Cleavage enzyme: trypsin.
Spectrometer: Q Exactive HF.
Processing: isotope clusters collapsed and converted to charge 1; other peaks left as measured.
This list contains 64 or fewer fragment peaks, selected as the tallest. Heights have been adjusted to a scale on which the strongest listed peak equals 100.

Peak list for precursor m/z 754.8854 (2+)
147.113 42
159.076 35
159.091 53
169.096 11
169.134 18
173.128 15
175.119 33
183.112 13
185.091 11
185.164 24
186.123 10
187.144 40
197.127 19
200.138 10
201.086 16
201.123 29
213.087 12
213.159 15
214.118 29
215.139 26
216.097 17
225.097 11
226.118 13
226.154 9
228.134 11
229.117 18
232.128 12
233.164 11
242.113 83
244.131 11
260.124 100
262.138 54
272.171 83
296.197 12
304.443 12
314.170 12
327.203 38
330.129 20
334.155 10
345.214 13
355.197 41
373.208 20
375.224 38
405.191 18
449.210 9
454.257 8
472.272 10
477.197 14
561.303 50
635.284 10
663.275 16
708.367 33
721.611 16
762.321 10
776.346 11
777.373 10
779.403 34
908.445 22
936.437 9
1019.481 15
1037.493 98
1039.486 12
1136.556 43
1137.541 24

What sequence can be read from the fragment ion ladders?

With m/z 754.8854 and charge 2+, the precursor has a neutral mass of 1507.756 Da.

y series, C-terminal residue first, counted from water plus a proton (19.018):
y1 147.113: +128.095 = K
y2 262.138: +115.025 = D
y3 375.224: +113.086 = L/I
y4 561.303: +186.079 = W
y5 708.367: +147.064 = F
y6 779.403: +71.036 = A
y7 908.445: +129.042 = E
y8 1037.493: +129.048 = E
y9 1136.556: +99.063 = V
MH+ minus the last y ion: 372.21 = an unassigned stretch

The b ions, taken from the N-terminus, build up from a proton (1.007):
b2 159.076: +158.069 = a gap that fits A + S, or G + T (order open)
b3 260.124: +101.048 = T
b4 373.208: +113.084 = L/I
b5 472.272: +99.064 = V

So far the sequence reads [158.069]TLVEEAFWLDK, with masses in place of the unread parts. L = Leu or Ile.

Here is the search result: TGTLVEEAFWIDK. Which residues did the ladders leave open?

158.069 Da is TG, whose residues add up to 158.069.
Whole peptide: calculated 1507.756 Da, measured 1507.756.

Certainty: near certain
Assigned peaks: 147.113 -> y1+ | 159.076 -> b2+ | 159.091 -> imm(W) | 185.164 -> int(LV-CO) | 187.144 -> int(TL-CO) | 197.127 -> int(TL-H2O) | 201.086 -> int(EA) | 201.123 -> int(VE-CO) | 213.159 -> int(LV) | 215.139 -> int(TL) | 229.117 -> int(VE) | 232.128 -> a3+ | 242.113 -> b3-H2O+ | 244.131 -> y2-H2O+ | 260.124 -> b3+ | 262.138 -> y2+ | 330.129 -> int(EEA) | 334.155 -> int(FW) | 345.214 -> a4+ | 355.197 -> b4-H2O+ | 373.208 -> b4+ | 375.224 -> y3+ | 405.191 -> int(AFW) | 472.272 -> b5+ | 477.197 -> int(EEAF) | 561.303 -> y4+ | 708.367 -> y5+ | 779.403 -> y6+ | 908.445 -> y7+ | 1019.481 -> y8-H2O+ | 1037.493 -> y8+ | 1136.556 -> y9+